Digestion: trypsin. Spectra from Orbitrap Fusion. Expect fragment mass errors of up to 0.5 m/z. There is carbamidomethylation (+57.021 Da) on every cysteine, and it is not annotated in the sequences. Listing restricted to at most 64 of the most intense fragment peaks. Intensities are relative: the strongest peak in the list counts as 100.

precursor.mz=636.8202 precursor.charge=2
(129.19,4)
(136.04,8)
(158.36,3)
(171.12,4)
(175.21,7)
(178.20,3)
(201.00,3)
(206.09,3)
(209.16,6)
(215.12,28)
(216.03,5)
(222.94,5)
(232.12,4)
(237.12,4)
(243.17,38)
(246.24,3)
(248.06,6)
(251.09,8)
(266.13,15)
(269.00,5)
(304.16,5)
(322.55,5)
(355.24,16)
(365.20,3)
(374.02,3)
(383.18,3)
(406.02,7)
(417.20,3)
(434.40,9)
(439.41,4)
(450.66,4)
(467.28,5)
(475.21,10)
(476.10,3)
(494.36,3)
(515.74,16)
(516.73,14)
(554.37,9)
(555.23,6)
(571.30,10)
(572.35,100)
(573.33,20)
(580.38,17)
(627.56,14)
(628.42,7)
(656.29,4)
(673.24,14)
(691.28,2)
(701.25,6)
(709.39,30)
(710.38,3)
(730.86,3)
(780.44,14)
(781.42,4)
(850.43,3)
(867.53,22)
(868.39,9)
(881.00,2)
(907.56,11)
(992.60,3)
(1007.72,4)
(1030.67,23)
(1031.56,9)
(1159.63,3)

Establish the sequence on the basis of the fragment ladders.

The precursor ion at m/z 636.8202 carries charge 2+, so its neutral mass is 1271.626 Da.

y series from the C-terminal end, starting value H2O + H+ (19.018):
y1 175.21: +156.19 = R
y(n) 572.35: +397.14 = unidentified residues
y(n) 709.39: +137.04 = H
y(n) 780.44: +71.05 = A
y(n) 867.53: +87.09 = S
y(n) 1030.67: +163.14 = Y
y(n) 1159.63: +128.96 = E
Spacing between the final y ion and MH+: 113.00 = L/I

The b series goes from the N-terminus, and its starting value is a proton (1.007):
b2 243.17: +242.16 = tentatively E + L/I, or K/Q + N, order unknown
b(n) 701.25: +458.08 = unidentified residues

Together the steps give LEYSAH{397.14}R, with each open stretch written as its mass. I and L are not distinguished.

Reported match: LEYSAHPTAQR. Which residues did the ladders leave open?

- PTAQ: calculated 397.196, observed 397.14
The peptide's calculated mass is 1271.626 Da.

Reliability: 99%
Matched peaks: 175.21: y1, 572.35: y5, 709.39: y6, 355.24: y6++, 780.44: y7, 867.53: y8, 434.40: y8++, 1030.67: y9, 515.74: y9++, 1159.63: y10, 580.38: y10++, 243.17: b2, 701.25: b6, 554.37: y5-H2O, 850.43: y8-NH3, 571.30: y10-H2O++, 215.12: a2, 475.21: b4-H2O or y4, 136.04: imm Y, 573.33: y5 iso1, 710.38: y6 iso1, 781.42: y7 iso1, 868.39: y8 iso1, 1031.56: y9 iso1